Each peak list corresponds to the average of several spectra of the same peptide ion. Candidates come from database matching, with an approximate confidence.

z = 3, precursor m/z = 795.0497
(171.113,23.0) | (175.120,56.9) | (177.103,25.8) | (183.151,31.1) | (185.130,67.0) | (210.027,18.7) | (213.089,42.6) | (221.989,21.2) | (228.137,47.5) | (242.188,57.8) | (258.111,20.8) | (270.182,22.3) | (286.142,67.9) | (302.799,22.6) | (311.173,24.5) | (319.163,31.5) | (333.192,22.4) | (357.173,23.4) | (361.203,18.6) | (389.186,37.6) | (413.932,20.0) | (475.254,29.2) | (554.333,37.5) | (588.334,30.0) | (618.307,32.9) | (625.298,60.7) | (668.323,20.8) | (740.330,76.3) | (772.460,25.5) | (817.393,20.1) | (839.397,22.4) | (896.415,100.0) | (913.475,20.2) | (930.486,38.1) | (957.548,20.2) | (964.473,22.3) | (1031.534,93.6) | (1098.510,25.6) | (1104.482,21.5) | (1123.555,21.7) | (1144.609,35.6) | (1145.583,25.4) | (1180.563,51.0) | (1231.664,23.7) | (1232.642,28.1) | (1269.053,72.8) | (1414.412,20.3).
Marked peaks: 175.120 y1+ +R, 333.192 y3+ +GT, 625.298 y5+ +YE, 740.330 y6+ +D, 839.397 y7+ +V, 896.415 y8+ +G, 1123.555 y11+ +GGL, 1180.563 y12+ +G, 171.113 b1+ +[+57.0215]-L, 228.137 b2+ +G, 554.333 b5+ +VNI, 1098.510 y21-NH3++, 270.182 internal-LGV
Top hit: [+57.0215]-LGVNIQC[+57.0215]FDVGGGLGVDYEGTR [0.98]
Mods: carbamidomethylation on the N-terminus and carbamidomethylation on C7 | Monoisotopic mass: 2382.1274 Da | Matched intensity: 34% | Cleavages seen: 11 of 21 | Protein: Biosynthetic arginine decarboxylase (speA, P21170) | Location: 300-321 | Residues the ladder does not order: V3-I5, Q6-V10, G12-L14, Y18-E19, G20-T21

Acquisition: In terms of species, the sample is from Escherichia coli. Fragmentation was done with HCD.